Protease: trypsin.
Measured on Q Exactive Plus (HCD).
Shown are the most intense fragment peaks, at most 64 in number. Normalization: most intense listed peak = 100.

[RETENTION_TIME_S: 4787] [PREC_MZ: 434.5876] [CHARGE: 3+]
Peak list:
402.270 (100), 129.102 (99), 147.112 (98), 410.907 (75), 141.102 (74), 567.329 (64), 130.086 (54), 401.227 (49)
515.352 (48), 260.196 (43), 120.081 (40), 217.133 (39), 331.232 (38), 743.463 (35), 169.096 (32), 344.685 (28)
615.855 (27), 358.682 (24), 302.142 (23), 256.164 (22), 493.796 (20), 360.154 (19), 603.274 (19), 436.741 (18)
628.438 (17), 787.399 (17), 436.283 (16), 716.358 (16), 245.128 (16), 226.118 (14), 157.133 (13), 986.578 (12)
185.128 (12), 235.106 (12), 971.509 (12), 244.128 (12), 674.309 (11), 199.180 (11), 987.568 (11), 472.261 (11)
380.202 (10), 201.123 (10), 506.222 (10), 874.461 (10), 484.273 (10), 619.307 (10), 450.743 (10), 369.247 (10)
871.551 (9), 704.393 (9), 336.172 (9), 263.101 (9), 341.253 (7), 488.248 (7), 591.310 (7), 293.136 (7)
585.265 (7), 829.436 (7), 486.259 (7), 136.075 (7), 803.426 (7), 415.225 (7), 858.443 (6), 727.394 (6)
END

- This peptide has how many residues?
  A total of 12 residues.

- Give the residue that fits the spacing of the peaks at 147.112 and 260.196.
  Taking the difference yields 113.084, in agreement with leucine or isoleucine (L/I), residue mass 113.084.

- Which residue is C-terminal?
  It is lysine (K).

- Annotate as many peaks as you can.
  y1 +K at 147.112 | y2 +I at 260.196 | y3 +A at 331.232 | y4 +A at 402.270 | y5 +L at 515.352 | y6 +L at 628.438 | y7 +D at 743.463 | y8 +K at 871.551 | y8^2 at 436.283 | y9 +D at 986.578 | y9^2 at 493.796 | y10^2 +F at 567.329 | y11^2 +P at 615.855 | y11^3 at 410.907 | b2 +AP at 169.096 | b6 at 674.309 | b7 +L at 787.399 | b8^2 +L at 450.743 | b9 +A at 971.509 | b9^2 at 486.259 | y1-H2O at 129.102 | y1-NH3 at 130.086 | a2 at 141.102 | int. LA-CO at 157.133 | int. LA at 185.128 | int. PF-CO at 217.133 | int. FD-CO at 235.106 | int. DK at 244.128 | int. PF at 245.128 | int. LAA at 256.164 | int. FD at 263.101 | int. PFD at 360.154 | int. LLAA at 369.247 | int. PFDK at 488.248 | int. FDKD at 506.222 | int. PFDKD at 603.274 | int. PFDKDL at 716.358 | immonium F at 120.081

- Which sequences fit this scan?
  APFDKDLLAAIK (0.99)